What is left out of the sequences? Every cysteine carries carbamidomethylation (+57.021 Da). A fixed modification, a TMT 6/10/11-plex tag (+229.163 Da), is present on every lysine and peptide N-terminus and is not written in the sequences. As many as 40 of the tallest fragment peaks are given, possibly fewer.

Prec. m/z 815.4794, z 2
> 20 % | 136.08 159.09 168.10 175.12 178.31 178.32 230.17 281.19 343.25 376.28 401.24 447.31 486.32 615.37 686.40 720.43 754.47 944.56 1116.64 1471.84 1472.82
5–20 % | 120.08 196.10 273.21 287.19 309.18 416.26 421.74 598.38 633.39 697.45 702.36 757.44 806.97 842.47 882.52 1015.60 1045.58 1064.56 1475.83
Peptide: GNLTAPVIFALER
Confidence: 99%
Modifications: only the fixed ones | Molecular formula: C72[13C]4H125N18[15N]O20 | Precursor mass error: -0.6 ppm | Backbone bonds with an ion: 7 of 12
Labelled peaks:
mz,ion
230.17,tag ion
175.12,y1+
944.56,y8+
615.37,b4+
401.24,b2+
686.40,b5+
1116.64,y10+
486.32,a3+
120.08,F immonium
1015.60,y9+
806.97,p-NH3++
882.52,b7+
287.19,b1+

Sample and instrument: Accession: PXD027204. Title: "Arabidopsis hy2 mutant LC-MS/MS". Taxonomy: Arabidopsis thaliana. The study asks how the phytochromobilin synthase gene HY2 takes part in the salt stress response of Arabidopsis. Seedlings of wild type (Col-4) and the hy2 mutant were treated with 200 mM NaCl or water (mock) for 5 h. Proteins were compared by TMT6-labelled quantitative proteomics with peptide pre-fractionation. Experimental condition: strain: Col-4; material: seedlings; genotype: wild type; medium: half-strength Murashige and Skoog, 1% sucrose, agar; fraction: 5. Enzyme used for proteolysis: trypsin. Note that the data were acquired on Orbitrap Fusion Lumos with HCD fragmentation.